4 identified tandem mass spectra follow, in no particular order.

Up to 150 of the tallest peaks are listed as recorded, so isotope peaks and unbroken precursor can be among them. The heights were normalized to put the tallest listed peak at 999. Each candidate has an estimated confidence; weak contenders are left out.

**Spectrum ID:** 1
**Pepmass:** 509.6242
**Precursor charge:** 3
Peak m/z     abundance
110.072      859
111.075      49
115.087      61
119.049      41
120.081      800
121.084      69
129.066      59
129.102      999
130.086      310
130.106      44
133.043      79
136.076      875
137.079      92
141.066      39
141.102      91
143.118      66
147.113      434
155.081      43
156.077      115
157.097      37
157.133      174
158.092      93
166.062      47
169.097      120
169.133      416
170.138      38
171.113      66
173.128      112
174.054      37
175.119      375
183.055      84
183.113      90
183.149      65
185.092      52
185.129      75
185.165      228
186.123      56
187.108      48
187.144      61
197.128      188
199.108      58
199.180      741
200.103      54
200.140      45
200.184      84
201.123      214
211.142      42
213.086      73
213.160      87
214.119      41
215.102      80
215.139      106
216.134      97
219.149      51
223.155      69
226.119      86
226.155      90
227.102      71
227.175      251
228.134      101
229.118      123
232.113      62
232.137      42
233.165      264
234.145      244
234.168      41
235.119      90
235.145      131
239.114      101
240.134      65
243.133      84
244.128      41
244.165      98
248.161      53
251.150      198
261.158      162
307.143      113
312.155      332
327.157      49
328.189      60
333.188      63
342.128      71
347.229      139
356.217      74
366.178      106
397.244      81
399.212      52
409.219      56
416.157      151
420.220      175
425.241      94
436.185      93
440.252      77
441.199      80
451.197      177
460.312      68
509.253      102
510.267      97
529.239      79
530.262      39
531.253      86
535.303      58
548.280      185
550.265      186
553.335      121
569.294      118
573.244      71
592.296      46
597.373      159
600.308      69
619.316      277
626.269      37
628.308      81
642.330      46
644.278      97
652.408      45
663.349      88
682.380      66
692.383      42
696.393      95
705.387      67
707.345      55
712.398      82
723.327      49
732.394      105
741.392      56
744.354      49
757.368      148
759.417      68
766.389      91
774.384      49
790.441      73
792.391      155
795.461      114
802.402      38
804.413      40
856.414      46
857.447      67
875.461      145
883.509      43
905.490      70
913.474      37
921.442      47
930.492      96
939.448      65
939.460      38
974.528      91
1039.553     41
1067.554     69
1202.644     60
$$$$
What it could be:
1. KPVDIVYDHIISK (confidence 99%)
Share of listed intensity explained: 34%
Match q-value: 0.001
Measured neutral mass: 1525.851 Da
Marked peaks:
  110.072 immonium H
  111.075 immonium H M+1
  129.102 y1-H2O
  130.086 y1-NH3
  130.106 y1-H2O M+1
  136.076 immonium Y
  137.079 immonium Y M+1
  147.113 y1
  216.134 y2-H2O
  226.155 b2
  234.145 y2
  312.155 internal-PVD
  328.189 internal-VDI
  347.229 y3
  366.178 internal-DHI
  416.157 internal-YDH
  425.241 internal-PVDI
  440.252 b4
  460.312 y4
  529.239 internal-YDHI
  535.303 y9-H2O^2
  553.335 b5
  597.373 y5
  652.408 b6
  712.398 y6
  857.447 y7-H2O
  875.461 y7
  913.474 b8-NH3
  930.492 b8
  974.528 y8
  1039.553 a9
  1067.554 b9
  1202.644 y10

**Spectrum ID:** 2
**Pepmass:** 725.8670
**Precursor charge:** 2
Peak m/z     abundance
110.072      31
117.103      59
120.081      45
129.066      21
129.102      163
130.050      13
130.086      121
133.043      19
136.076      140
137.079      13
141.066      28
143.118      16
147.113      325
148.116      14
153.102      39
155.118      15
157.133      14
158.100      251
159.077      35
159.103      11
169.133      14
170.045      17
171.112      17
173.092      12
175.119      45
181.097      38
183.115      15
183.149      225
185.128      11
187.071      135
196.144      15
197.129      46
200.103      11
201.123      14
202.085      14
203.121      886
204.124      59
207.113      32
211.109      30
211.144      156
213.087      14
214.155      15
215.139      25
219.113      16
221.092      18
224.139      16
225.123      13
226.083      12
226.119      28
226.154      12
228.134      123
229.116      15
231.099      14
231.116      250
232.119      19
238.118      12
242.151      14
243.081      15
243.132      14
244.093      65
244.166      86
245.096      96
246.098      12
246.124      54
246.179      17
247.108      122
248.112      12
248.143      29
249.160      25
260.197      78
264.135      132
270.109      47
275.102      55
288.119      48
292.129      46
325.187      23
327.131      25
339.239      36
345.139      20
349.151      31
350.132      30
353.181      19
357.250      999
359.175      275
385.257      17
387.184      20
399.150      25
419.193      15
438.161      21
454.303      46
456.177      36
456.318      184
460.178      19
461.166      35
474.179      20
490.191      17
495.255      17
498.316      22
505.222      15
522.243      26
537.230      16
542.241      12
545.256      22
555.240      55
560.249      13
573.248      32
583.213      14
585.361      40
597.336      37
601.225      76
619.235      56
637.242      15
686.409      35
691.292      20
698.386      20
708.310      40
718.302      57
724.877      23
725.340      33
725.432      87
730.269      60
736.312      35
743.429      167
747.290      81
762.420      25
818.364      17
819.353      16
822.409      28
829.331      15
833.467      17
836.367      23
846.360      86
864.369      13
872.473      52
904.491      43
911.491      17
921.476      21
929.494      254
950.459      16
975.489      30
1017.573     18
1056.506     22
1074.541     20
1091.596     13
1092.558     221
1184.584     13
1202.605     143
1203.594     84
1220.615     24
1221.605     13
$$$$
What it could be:
1. MVQYGEGTEVPIK (confidence 99%)
Share of listed intensity explained: 65%
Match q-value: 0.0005
Measured neutral mass: 1449.719 Da
Marked peaks:
  129.102 y1-H2O
  130.086 y1-NH3
  136.076 immonium Y
  137.079 immonium Y M+1
  141.066 internal-GT-H2O
  147.113 y1
  148.116 y1 M+1
  159.077 internal-GT
  169.133 internal-VP-CO
  183.149 internal-PI-CO
  187.071 internal-GE
  197.129 internal-VP
  201.123 internal-EV-CO
  203.121 a2
  204.124 a2 M+1
  211.109 internal-EV-H2O
  211.144 internal-PI
  213.087 internal-TE-H2O
  221.092 internal-YG
  226.083 internal-GEG-H2O
  228.134 internal-VQ
  229.116 internal-EV
  231.099 internal-TE
  231.116 b2
  232.119 b2 M+1
  244.093 internal-GEG
  260.197 y2
  264.135 internal-QY-CO
  270.109 internal-EGT-H2O
  288.119 internal-EGT
  292.129 internal-QY
  339.239 y3-H2O
  345.139 internal-GEGT
  349.151 internal-QYG
  350.132 internal-YGE
  357.250 y3
  359.175 b3
  456.318 y4
  522.243 b4
  585.361 y5
  686.409 y6
  743.429 y7
  872.473 y8
  911.491 y9-H2O
  929.494 y9
  1074.541 y10-H2O
  1092.558 y10
  1202.605 y11-H2O
  1220.615 y11

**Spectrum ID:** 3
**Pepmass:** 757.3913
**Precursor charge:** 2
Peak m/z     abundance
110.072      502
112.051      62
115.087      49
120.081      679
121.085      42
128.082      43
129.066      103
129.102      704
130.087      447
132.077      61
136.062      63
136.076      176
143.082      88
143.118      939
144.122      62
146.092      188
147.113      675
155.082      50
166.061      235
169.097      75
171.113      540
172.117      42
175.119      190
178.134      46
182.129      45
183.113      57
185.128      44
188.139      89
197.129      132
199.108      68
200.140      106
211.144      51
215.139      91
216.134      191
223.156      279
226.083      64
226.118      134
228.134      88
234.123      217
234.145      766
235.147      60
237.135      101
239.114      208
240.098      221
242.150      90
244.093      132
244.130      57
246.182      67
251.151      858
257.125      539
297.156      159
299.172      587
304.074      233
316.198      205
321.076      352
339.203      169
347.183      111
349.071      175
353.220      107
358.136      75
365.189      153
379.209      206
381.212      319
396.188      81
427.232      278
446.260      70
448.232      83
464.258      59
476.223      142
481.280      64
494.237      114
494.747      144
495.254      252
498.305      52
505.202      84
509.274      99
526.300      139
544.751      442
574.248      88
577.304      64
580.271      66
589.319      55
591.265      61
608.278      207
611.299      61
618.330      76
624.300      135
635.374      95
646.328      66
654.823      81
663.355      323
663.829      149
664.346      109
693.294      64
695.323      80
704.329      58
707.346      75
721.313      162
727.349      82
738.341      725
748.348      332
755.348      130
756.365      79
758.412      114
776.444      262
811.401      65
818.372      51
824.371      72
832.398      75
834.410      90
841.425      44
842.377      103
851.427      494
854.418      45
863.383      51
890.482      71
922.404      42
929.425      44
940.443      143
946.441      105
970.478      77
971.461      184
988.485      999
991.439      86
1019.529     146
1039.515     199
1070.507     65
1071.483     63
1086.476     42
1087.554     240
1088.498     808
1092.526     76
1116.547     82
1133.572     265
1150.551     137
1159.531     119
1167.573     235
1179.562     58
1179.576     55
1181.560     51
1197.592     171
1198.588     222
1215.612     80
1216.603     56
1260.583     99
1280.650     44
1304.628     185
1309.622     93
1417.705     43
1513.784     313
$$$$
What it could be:
1. GLQQVHINENFSK (confidence 99%)
Share of listed intensity explained: 58%
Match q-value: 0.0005
Measured neutral mass: 1512.768 Da
Marked peaks:
  110.072 immonium H
  120.081 immonium F
  121.085 immonium F M+1
  129.102 y1-H2O
  130.087 y1-NH3
  143.118 a2
  144.122 a2 M+1
  147.113 y1
  171.113 b2
  172.117 b2 M+1
  200.140 internal-QV-CO
  216.134 y2-H2O
  223.156 internal-HI-CO
  226.083 internal-NE-H2O
  228.134 internal-QV
  234.145 y2
  235.147 y2 M+1
  237.135 internal-VH
  242.150 internal-LQ
  244.093 internal-NE
  251.151 internal-HI
  257.125 internal-QQ
  299.172 b3
  358.136 internal-NEN
  381.212 y3
  427.232 b4
  494.237 internal-HINE
  494.747 y8^2
  495.254 y4
  498.305 a5
  505.202 internal-NENF
  509.274 b5-NH3
  526.300 b5
  624.300 y5
  646.328 b6-NH3
  663.355 b6
  663.829 y11-NH3^2
  721.313 y6-NH3
  738.341 y6
  776.444 b7
  851.427 y7
  890.482 b8
  970.478 y8-H2O
  971.461 y8-NH3
  988.485 y8
  1019.529 b9
  1087.554 y9
  1116.547 b10-NH3
  1133.572 b10
  1197.592 y10-H2O
  1198.588 y10-NH3
  1215.612 y10
  1280.650 b11
  1513.784 precursor

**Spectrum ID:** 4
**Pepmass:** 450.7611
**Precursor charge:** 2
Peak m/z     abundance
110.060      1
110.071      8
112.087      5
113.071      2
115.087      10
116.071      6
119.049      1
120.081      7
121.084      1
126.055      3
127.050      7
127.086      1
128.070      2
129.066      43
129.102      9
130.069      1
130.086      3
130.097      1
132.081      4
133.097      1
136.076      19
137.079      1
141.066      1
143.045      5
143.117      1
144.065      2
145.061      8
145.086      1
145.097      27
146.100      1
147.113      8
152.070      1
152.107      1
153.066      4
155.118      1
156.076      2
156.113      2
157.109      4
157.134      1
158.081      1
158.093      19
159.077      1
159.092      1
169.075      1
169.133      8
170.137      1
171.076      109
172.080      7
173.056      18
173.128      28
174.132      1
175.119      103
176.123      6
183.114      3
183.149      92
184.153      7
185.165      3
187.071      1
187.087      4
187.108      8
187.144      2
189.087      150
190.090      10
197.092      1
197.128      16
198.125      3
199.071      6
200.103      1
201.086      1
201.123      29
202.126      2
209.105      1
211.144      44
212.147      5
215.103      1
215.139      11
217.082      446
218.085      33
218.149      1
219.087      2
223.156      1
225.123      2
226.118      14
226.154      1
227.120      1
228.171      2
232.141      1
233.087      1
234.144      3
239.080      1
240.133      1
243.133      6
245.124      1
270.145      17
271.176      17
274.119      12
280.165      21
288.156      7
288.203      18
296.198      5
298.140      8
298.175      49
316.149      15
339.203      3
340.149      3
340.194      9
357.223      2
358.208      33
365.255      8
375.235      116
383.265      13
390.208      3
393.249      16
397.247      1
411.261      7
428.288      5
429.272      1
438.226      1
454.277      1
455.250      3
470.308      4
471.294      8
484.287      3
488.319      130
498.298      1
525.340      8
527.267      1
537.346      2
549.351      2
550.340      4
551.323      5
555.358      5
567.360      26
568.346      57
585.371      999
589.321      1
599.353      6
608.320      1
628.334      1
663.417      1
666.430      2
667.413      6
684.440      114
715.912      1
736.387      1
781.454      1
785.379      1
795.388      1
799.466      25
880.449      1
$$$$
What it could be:
1. TDVPLSIR (confidence 99%)
Share of listed intensity explained: 83%
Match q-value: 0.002
Measured neutral mass: 899.508 Da
Marked peaks:
  112.087 immonium R-NH3
  157.109 y1-H2O
  158.093 y1-NH3
  169.133 internal-VP-CO
  170.137 internal-VP-CO M+1
  173.128 internal-LS-CO
  174.132 internal-LS-CO M+1
  175.119 y1
  176.123 y1 M+1
  183.114 internal-LS-H2O
  183.149 internal-PL-CO
  184.153 internal-PL-CO M+1
  187.108 internal-DV-CO
  189.087 a2
  190.090 a2 M+1
  197.128 internal-VP
  199.071 b2-H2O
  201.123 internal-LS
  202.126 internal-LS M+1
  211.144 internal-PL
  212.147 internal-PL M+1
  215.103 internal-DV
  217.082 b2
  218.085 b2 M+1
  219.087 b2 M+2
  271.176 y2-NH3
  280.165 internal-PLS-H2O
  288.156 a3
  288.203 y2
  298.140 b3-H2O
  298.175 internal-PLS
  316.149 b3
  357.223 y3-H2O
  358.208 y3-NH3
  375.235 y3
  397.247 internal-VPLS
  411.261 internal-PLSI
  470.308 y4-H2O
  471.294 y4-NH3
  488.319 y4
  567.360 y5-H2O
  568.346 y5-NH3
  585.371 y5
  666.430 y6-H2O
  667.413 y6-NH3
  684.440 y6
  781.454 y7-H2O
  799.466 y7

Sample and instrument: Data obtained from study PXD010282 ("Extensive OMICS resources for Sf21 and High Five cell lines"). The study's record names Spodoptera frugiperda and Trichoplusia ni. Proteolysis was carried out with trypsin. Processing: isotope clusters collapsed and converted to charge 1; other peaks left as measured.